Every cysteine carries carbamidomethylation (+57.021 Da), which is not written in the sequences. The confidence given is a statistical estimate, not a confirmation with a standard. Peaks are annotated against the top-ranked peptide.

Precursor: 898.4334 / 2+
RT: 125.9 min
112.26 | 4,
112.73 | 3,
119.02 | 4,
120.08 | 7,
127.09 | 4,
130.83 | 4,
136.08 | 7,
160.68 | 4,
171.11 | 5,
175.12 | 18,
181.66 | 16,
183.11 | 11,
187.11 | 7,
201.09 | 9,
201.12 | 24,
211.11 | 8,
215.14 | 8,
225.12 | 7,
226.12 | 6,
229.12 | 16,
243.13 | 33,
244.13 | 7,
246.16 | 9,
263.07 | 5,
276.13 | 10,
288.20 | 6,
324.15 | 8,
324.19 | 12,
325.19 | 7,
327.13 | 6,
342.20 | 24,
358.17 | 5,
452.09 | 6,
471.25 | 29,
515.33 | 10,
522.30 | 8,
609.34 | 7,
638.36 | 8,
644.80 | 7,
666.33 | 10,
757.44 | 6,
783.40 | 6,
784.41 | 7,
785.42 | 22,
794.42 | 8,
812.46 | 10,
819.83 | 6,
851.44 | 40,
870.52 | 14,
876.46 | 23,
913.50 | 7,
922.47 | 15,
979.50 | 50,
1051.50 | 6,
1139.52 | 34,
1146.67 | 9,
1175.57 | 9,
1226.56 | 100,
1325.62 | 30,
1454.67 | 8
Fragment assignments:
y1 +R: 175.12
y2 +A: 246.16
y4 +YI: 522.30
y5 +S: 609.34
y8 +GGA: 794.42
y9 +G: 851.44
y10 +A: 922.47
y11 +G: 979.50
y12 +C: 1139.52
y13 +S: 1226.56
y14 +V: 1325.62
y15 +E: 1454.67
b2 +EV: 229.12
b3 +L: 342.20
b4 +E: 471.25
b2-H2O: 211.11
b3-H2O: 324.19
a2: 201.12
int VS: 187.11
int LE-CO: 215.14
int LE-H2O: 225.12
int LE: 243.13
imm Y: 136.08
Peptide: EVLEVSCGAGGGASYIAR
Estimated confidence: firm, 99%
Also possible: none close
Modifications: only the fixed ones
Elemental formula: C75H122N22O27S
Calculated mass: 1794.8570 Da
Intensity explained: 63%
Bond coverage: 13 of 17
From protein: Probable methyltransferase (Rv1523, Q50584)
Position in protein: 163-180
Taxon: Mycobacterium tuberculosis
Order not fixed by the main ion series: E1-V2, G11-A13, Y15-I16

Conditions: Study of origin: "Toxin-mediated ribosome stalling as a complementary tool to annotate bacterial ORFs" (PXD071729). Sample species: Mycobacterium tuberculosis H37Rv. The digestion used trypsin. Acquisition instrument: Orbitrap Eclipse.